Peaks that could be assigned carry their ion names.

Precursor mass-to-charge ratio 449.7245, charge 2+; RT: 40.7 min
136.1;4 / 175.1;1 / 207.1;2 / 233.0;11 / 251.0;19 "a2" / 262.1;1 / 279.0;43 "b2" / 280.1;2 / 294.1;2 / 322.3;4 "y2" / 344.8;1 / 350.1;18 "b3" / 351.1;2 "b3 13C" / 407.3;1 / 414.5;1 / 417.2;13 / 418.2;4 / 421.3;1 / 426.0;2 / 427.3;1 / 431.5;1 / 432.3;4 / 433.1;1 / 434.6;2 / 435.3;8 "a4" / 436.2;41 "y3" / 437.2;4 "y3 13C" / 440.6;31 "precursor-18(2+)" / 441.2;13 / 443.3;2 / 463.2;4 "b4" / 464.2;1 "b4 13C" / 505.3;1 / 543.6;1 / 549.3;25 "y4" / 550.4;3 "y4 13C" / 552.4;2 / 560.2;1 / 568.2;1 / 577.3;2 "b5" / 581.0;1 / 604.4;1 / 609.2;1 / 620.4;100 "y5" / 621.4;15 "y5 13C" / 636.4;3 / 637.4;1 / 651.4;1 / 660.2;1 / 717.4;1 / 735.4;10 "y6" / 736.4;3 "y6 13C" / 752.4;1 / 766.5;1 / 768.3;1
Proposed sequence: YDAINFR [firm]
Modifications: none | Chemical formula: C41H59N11O12 | Theoretical neutral mass: 897.4345 Da | Precursor error: -0.0 ppm | Explained intensity: 78% | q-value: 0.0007 | Protein: Glycogen synthase (glgA, A0A1M5X2V7) | Position in protein: 269-275 | Protein's organism: Butyrivibrio fibrisolvens | Measured neutral mass: 897.434 Da

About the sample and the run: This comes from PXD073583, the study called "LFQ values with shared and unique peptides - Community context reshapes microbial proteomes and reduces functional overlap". Sample details: medium: YCFA medium. Cleaved with trypsin. Fragmented by CID. MS2 resolution: low (0.5 m/z tolerance).